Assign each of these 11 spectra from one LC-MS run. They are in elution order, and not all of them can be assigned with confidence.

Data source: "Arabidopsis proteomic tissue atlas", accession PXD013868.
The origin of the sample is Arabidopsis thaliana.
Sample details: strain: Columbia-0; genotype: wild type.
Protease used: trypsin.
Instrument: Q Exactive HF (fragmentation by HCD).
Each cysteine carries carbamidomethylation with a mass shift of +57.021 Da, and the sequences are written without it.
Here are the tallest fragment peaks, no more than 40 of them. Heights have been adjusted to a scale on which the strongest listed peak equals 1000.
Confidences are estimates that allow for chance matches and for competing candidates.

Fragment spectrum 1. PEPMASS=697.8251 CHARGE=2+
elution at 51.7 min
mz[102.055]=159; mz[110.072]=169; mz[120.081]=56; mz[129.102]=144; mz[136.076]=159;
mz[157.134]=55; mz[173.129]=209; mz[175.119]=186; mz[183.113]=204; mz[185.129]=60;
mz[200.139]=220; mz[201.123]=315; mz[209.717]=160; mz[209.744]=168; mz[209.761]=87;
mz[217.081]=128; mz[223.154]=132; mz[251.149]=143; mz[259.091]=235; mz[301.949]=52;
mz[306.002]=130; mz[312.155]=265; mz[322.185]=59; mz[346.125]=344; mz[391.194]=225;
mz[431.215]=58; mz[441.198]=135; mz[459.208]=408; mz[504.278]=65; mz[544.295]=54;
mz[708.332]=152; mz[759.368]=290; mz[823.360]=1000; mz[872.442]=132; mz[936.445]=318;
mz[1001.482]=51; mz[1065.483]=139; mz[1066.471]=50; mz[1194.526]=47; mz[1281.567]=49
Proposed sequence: LSEEIN[+0.9840]GM[+15.9949]ISER
Assignment confidence: almost certain, 99%
Modifications: deamidation on N6 and oxidation on M8 | Precursor neutral mass: 1393.636 Da | Order not shown by the fragments: G7-M8, S10-E11
Fragment annotation:
- y1, 175.119
- y3, 391.194
- y4, 504.278
- y6, 708.332
- y7, 823.360
- y8, 936.445
- y9, 1065.483
- y10, 1194.526
- y11, 1281.567
- b2, 201.123
- b4, 459.208
- y8-CH4SO, 872.442
- y9-CH4SO, 1001.482
- b2-H2O, 183.113
- b3-H2O, 312.155
- b4-H2O, 441.198
- a2, 173.129
- a4, 431.215
- int SE, 217.081
- int EE, 259.091
- int SEE, 346.125
- Imm-E, 102.055

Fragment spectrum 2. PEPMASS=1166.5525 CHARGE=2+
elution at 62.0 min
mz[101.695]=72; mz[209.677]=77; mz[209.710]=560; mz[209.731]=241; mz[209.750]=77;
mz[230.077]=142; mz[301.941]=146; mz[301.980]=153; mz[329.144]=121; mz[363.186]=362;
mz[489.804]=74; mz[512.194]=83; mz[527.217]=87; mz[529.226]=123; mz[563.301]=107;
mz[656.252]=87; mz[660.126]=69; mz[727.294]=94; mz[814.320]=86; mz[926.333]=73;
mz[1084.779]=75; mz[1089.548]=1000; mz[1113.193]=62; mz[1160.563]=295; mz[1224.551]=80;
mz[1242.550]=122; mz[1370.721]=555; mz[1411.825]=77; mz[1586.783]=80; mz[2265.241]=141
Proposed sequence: DNVEASESEPLAPDSGAVTVSEK via the M+1 peak
Assignment confidence: highly likely, 90%
Modifications: none | Precursor neutral mass: 2331.090 Da (M+1 peak) | Order not shown by the fragments: D1-N2, E4-A5, S6-E7, S8-E9, P10-L11, P13-V18, T19-V20, S21-K23
Fragment annotation:
- y3, 363.186
- y5, 563.301
- y11, 1089.548
- y12, 1160.563
- y14, 1370.721
- y16, 1586.783
- b2, 230.077
- b3, 329.144
- b5, 529.226
- b12, 1242.550
- b5-NH3, 512.194
- b7-H2O, 727.294
- b8-H2O, 814.320
- b12-H2O, 1224.551

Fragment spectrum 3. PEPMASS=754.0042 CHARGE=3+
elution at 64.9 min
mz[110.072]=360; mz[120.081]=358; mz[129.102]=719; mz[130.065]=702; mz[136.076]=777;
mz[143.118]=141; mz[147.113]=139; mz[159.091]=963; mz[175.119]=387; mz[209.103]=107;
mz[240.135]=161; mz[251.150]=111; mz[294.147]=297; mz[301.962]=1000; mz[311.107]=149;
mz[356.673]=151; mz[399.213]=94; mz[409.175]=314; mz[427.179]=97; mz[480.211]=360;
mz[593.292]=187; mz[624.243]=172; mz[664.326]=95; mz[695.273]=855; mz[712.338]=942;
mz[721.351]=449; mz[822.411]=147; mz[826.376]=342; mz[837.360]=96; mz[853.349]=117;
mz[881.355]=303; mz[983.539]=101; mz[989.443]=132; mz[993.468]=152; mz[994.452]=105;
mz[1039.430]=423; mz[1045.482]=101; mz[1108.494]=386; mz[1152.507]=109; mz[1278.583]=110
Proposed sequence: HAN[+0.9840]GENAWTGIDGNTGAIADM[+15.9949]K
Assignment confidence: more likely than not, 80%
Other possibilities: HANGEN[+0.9840]AWTGIDGNTGAIADM[+15.9949]K (less likely, 15%)
Precursor neutral mass: 2258.991 Da
Fragment annotation under the best match:
- y1, 147.113
- y2, 294.147
- y3, 409.175
- y4, 480.211
- y5, 593.292
- y6, 664.326
- y7, 721.351
- y8, 822.411
- y10, 993.468
- y11, 1108.494
- y13, 1278.583
- b2, 209.103
- b6, 624.243
- b7, 695.273
- b8, 881.355
- b10, 1039.430
- b11, 1152.507
- y1-H2O, 129.102
- Imm-H, 110.072
- Imm-W, 159.091

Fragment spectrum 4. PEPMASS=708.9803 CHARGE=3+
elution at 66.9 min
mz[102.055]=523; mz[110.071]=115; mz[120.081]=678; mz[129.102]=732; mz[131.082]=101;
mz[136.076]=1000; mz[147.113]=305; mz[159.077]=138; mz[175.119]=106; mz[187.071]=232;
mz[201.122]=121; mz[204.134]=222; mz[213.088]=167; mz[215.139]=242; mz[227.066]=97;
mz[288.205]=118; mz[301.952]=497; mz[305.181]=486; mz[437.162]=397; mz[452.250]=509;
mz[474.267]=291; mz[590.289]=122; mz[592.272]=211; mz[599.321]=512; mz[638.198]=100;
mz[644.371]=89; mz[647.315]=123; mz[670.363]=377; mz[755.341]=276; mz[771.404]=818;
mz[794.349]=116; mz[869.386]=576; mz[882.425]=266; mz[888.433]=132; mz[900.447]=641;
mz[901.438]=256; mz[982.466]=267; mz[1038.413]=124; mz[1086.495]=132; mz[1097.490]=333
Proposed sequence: KAFNEGM[+15.9949]EDGEETAFFGTK via the M+1 peak
Assignment confidence: almost certain, 99%
Modifications: oxidation on M7 | Precursor neutral mass: 2123.919 Da (M+1 peak) | Order not shown by the fragments: K1-E5, E8-D9, G10-E11, G17-T18
Fragment annotation:
- y1, 147.113
- y3, 305.181
- y4, 452.250
- y5, 599.321
- y6, 670.363
- y7, 771.404
- y8, 900.447
- y10, 1086.495
- b5, 590.289
- b6, 647.315
- b7, 794.349
- b9, 1038.413
- y1-H2O, 129.102
- y8-H2O, 882.425
- y11-H2O²⁺, 592.272
- int GT-CO, 131.082
- int GT, 159.077
- int EG, 187.071
- Imm-E, 102.055
- Imm-F, 120.081

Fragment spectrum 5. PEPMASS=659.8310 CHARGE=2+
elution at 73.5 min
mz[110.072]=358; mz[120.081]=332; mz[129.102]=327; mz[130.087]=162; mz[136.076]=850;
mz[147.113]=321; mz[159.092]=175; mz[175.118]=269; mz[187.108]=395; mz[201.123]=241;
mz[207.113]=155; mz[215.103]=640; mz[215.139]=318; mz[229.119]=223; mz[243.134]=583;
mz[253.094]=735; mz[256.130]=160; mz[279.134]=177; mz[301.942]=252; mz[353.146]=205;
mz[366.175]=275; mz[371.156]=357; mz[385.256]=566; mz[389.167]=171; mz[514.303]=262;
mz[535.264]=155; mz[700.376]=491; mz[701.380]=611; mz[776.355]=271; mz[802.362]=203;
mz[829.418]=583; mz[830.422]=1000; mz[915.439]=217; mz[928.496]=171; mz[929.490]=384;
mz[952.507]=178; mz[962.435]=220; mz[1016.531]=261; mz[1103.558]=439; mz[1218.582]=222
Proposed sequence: VDSSVEWEPLR via the M+2 peak
Assignment confidence: almost certain, 99%
Modifications: none | Precursor neutral mass: 1317.647 Da (M+2 peak) | Order not shown by the fragments: V1-D2, P9-L10
Fragment annotation:
- y1, 175.118
- y3, 385.256
- y4, 514.303
- y5, 700.376
- y6, 829.418
- y7, 928.496
- b2, 215.103
- b4, 389.167
- b4-H2O, 371.156
- a2, 187.108
- Imm-W, 159.092
- y5+i, 701.380
- y6+i, 830.422

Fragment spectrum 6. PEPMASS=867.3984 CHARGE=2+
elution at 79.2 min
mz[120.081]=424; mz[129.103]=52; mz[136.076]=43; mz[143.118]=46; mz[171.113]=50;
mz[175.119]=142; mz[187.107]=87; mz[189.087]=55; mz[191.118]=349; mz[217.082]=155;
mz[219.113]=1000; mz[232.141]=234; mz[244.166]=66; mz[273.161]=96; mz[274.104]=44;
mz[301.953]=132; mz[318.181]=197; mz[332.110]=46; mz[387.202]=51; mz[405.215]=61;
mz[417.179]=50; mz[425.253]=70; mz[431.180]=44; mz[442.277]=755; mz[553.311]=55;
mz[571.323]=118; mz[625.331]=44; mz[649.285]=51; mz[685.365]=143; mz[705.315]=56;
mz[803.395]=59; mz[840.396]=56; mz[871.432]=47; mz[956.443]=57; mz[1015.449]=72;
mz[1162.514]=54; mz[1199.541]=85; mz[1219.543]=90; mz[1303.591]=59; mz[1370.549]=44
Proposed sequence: SEINAGFFYSN[+0.9840]AEQR
Assignment confidence: about even, 50%
Other possibilities: SEINAGFFYSNAEQ[+0.9840]R (less likely, 25%)
Precursor neutral mass: 1732.782 Da
Fragment annotation under the best match:
- y1, 175.119
- y6, 705.315
- y8, 1015.449
- y9, 1162.514
- y10, 1219.543
- b2, 217.082
- a2, 189.087
- int SN[+0.9840]A, 274.104
- Imm-F, 120.081
- Imm-Y, 136.076

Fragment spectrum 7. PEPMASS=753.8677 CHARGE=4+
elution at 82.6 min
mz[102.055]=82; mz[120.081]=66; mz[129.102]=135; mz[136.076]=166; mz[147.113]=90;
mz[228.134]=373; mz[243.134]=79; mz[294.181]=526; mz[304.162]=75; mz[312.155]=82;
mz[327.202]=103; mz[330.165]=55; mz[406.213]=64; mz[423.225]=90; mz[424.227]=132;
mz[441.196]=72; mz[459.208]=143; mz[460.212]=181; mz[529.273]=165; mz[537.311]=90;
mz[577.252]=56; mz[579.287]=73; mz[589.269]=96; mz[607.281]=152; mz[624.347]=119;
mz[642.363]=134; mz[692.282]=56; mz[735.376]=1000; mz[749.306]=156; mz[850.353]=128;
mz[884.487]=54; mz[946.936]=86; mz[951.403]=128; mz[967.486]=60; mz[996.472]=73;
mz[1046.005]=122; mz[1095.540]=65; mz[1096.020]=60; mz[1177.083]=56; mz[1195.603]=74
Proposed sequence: LNVANM[+15.9949]YVVVGDRGDTDYEELISGTHK via the M+1 peak
Assignment confidence: highly likely, 90%
Modifications: oxidation on M6 | Precursor neutral mass: 3011.442 Da (M+1 peak) | Order not shown by the fragments: L1-N2, A4-M6, G11-E19, E20-L21, S23-H26
Fragment annotation:
- y1, 147.113
- y5, 529.273
- y6, 642.363
- y8, 884.487
- y17²⁺, 946.936
- y18²⁺, 996.472
- y19²⁺, 1046.005
- y20²⁺, 1095.540
- y21²⁺, 1177.083
- b2, 228.134
- b3, 327.202
- y1-H2O, 129.102
- y4-H2O, 424.227
- y6-H2O, 624.347
- Imm-E, 102.055
- Imm-Y, 136.076

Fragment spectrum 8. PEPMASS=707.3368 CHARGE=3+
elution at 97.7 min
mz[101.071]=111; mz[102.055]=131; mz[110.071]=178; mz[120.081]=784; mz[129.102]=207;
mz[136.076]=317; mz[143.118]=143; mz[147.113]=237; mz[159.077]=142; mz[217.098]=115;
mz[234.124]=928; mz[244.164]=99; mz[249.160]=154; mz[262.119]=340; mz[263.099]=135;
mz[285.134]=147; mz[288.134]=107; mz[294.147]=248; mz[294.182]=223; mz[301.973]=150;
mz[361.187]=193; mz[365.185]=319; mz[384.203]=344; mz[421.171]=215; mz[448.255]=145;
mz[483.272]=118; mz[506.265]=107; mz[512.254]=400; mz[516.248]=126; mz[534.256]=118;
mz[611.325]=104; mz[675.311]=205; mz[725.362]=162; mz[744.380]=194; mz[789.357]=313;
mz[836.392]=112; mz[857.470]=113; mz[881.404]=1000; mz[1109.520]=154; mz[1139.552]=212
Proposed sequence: NFVFHVLTDEQNYFAM[+15.9949]K via the M+1 peak
Assignment confidence: almost certain, 98%
Modifications: oxidation on M16 | Precursor neutral mass: 2118.989 Da (M+1 peak) | Order not shown by the fragments: N1-F2, F4-V6, T8-Q11
Fragment annotation:
- y1, 147.113
- y2, 294.147
- y3, 365.185
- y4, 512.254
- y5, 675.311
- y6, 789.357
- b2, 262.119
- b3, 361.187
- b6, 744.380
- b7, 857.470
- y1-H2O, 129.102
- y4-CH4SO, 448.255
- y6-CH4SO, 725.362
- a2, 234.124
- int FH, 285.134
- int VFH, 384.203
- int VFHV, 483.272
- Imm-Q, 101.071
- Imm-E, 102.055
- Imm-H, 110.071
- Imm-F, 120.081
- Imm-Y, 136.076

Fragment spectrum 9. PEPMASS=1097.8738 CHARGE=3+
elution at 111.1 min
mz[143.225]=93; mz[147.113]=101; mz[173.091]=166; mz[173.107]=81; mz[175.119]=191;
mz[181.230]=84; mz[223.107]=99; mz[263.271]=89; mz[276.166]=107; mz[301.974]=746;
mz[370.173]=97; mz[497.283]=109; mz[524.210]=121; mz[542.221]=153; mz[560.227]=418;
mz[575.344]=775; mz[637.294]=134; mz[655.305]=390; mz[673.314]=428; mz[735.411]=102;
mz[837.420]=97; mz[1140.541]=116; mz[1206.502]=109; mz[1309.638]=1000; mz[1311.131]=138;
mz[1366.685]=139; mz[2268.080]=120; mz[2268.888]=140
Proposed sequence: TAGSAGDIPLQGDFSAEHMIFGVEGIDPFRR via the M+1 peak
Assignment confidence: about even, 60%
Precursor neutral mass: 3290.600 Da (M+1 peak)
Fragment annotation:
- y1, 175.119
- y4, 575.344
- y14²⁺, 837.420
- y20²⁺, 1140.541
- y23²⁺, 1309.638
- b2, 173.091
- b7, 560.227
- b8, 673.314
- b5-H2O, 370.173
- b7-H2O, 542.221
- b8-H2O, 655.305

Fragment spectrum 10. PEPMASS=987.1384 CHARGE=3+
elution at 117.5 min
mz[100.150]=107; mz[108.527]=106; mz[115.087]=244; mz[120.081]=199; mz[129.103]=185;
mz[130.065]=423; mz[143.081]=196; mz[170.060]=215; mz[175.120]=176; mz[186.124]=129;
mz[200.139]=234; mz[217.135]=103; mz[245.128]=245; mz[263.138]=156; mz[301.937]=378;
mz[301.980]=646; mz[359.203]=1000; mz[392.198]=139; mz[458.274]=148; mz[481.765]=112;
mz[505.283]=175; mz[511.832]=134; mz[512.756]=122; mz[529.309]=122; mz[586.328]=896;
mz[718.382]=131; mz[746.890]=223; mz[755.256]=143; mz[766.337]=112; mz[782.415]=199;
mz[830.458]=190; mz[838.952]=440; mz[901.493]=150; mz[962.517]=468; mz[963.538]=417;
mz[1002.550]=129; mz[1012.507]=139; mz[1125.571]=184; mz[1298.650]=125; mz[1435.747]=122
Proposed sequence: YIPSNTFSYYDQM[+15.9949]LDTTAMLGAVPSR via the M+2 peak
Assignment confidence: highly likely, 85%
Modifications: oxidation on M13 | Precursor neutral mass: 2958.393 Da (M+2 peak) | Order not shown by the fragments: Y1-T16, M19-L20, P24-S25
Fragment annotation:
- y1, 175.120
- y3, 359.203
- y4, 458.274
- y5, 529.309
- y6, 586.328
- y8, 830.458
- y9, 901.493
- y10, 1002.550
- y2-NH3, 245.128
- Imm-F, 120.081

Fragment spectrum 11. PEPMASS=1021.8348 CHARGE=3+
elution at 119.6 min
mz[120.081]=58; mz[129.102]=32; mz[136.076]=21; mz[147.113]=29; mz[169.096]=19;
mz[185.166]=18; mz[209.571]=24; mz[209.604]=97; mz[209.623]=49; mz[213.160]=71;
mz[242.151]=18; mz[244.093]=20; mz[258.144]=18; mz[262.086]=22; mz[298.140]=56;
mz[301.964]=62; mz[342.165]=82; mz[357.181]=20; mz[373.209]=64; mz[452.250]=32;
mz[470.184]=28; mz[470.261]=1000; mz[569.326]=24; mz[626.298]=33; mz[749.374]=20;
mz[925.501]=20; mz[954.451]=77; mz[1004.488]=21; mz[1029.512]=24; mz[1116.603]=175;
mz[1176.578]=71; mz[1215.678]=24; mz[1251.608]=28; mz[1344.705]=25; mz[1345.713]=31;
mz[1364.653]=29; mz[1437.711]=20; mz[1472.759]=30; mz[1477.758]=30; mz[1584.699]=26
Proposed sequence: KPADIDENAPAEIIM[+15.9949]NFFETDTIPPEK via the M+2 peak
Assignment confidence: highly likely, 90%
Modifications: oxidation on M15 | Precursor neutral mass: 3062.483 Da (M+2 peak) | Order not shown by the fragments: K1-A9, P10-E12, M15-F17, E19-I23, P25-E26
Fragment annotation:
- y1, 147.113
- y3, 373.209
- y4, 470.261
- y9, 1029.512
- y10, 1176.578
- b9, 954.451
- b12²⁺, 626.298
- b14, 1477.758
- y1-H2O, 129.102
- y2-H2O, 258.144
- y4-H2O, 452.250
- int PA, 169.096
- int EN, 244.093
- int M[+15.9949]N, 262.086
- int PAE, 298.140
- Imm-F, 120.081